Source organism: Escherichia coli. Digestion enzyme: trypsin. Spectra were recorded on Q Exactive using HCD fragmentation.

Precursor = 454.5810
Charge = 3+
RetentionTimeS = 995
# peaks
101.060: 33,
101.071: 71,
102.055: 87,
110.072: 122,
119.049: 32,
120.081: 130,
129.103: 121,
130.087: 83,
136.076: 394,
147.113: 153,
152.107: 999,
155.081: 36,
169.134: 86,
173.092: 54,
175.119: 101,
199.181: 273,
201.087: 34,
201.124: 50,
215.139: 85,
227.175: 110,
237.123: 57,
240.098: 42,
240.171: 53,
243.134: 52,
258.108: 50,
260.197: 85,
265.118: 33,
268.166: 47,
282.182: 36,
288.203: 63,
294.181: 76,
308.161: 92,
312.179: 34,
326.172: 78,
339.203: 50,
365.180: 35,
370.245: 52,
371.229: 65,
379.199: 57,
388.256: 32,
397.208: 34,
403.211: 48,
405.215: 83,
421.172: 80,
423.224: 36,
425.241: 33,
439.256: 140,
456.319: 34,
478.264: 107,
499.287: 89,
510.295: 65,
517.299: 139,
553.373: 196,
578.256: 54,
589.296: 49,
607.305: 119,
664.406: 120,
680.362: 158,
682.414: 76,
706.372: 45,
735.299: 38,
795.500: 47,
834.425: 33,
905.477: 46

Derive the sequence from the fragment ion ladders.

Precursor m/z 454.5810, charge 3+, neutral mass 1360.721 Da.

The y series goes from the C-terminus, and its starting value is water plus a proton (19.018):
y1 147.113: +128.095 = K
y2 260.197: +113.084 = L/I
y3 388.256: +128.059 = Q
y4 517.299: +129.043 = E
y5 680.362: +163.063 = Y
Taking the last y ion from MH+ leaves 681.37 = a gap (residues unknown)

b series read N-terminus first; origin at a proton (1.007):
b2 243.134: +242.127 = a gap (could be E + L/I, or K + N, in either order)
b? 439.256: +196.122 = a gap (could be P + V, in either order)
b? 510.295: +71.039 = A

Joining the ladders at b 510.295 and y 680.362: 172.08 = a gap (could be A + T, in either order)

Result: <gap 242.127><gap 196.122>A<gap 172.08>YEQLK, incomplete where a mass is shown. Mass does not tell L from I, so L stands for either.

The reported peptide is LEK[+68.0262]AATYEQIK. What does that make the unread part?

LE weighs 242.127, for the gap of 242.127.
K[+68.0262] weighs 196.121, for the gap of 196.122.
AT weighs 172.085, for the gap of 172.08.
Whole peptide: calculated 1360.724 Da, measured 1360.721.

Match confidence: 99%
Assigned peaks: [(147.113, "y1"), (260.197, "y2"), (388.256, "y3"), (517.299, "y4"), (680.362, "y5"), (243.134, "b2"), (439.256, "b3"), (510.295, "b4"), (423.224, "b7++"), (129.103, "y1-H2O"), (130.087, "y1-NH3"), (370.245, "y3-H2O"), (371.229, "y3-NH3"), (499.287, "y4-H2O"), (905.477, "y8-H2O"), (215.139, "a2"), (339.203, "int(K[+68.0262]AA)"), (379.199, "int(EK[+68.0262]A-H2O)"), (397.208, "int(EK[+68.0262]A)"), (421.172, "int(YEQ)"), (101.071, "immonium Q"), (102.055, "immonium E"), (136.076, "immonium Y")]